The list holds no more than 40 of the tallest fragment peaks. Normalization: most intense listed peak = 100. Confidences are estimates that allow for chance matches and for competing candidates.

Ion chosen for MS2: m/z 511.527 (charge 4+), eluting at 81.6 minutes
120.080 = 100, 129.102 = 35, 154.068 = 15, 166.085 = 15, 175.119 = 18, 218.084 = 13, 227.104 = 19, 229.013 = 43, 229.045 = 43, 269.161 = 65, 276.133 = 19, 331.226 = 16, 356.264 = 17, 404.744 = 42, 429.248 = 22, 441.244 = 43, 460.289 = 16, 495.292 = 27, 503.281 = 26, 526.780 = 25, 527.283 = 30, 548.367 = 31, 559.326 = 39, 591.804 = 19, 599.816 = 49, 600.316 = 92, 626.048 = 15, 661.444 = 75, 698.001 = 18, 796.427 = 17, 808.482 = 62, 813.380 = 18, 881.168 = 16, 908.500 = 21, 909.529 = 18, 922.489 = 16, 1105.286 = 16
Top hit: KKVPEFQFLIGDEAATHL
Match probability: 0.90
Runners-up: none close
Modified residues: none
Elemental formula: C95H147N23O27
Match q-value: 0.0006
Observed mass: 2042.079 Da
Order not shown by the fragments: P4-Q7, F8-L9, G11-A14, A15-T16, H17-L18
Annotated peaks:
mz,ion
120.080,immonium F
129.102,b2++
269.161,y2
356.264,b3
429.248,b7++
441.244,y4
559.326,b9++
813.380,y8

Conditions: The sample was sourced from Homo sapiens. Experimental condition: material: frontal cortex; clinical group: Alzheimer's disease. Digestion was done with Lys-N. The instrument was Orbitrap Eclipse, and the fragmentation method was HCD.